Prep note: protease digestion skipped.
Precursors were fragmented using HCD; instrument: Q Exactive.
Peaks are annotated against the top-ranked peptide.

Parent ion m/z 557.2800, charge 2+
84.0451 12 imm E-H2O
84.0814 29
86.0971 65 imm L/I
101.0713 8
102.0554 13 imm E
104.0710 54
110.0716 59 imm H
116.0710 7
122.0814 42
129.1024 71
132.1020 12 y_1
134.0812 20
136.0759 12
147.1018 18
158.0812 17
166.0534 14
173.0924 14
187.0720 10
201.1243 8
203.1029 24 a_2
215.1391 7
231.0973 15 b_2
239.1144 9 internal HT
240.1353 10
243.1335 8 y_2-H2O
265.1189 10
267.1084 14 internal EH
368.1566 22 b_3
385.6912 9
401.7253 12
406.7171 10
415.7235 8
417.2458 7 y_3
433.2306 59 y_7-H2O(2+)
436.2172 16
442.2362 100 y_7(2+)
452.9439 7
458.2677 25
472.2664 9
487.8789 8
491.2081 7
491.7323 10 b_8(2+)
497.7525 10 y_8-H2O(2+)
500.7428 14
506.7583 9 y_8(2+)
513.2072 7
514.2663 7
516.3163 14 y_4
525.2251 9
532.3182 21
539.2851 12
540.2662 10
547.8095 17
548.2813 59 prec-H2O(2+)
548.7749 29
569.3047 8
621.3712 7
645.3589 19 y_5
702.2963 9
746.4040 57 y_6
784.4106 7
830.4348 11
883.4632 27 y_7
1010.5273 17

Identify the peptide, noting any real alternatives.
TEHTEVREI
Match confidence: 99%
Could also be: none close

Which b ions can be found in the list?
b2, b3 and b8.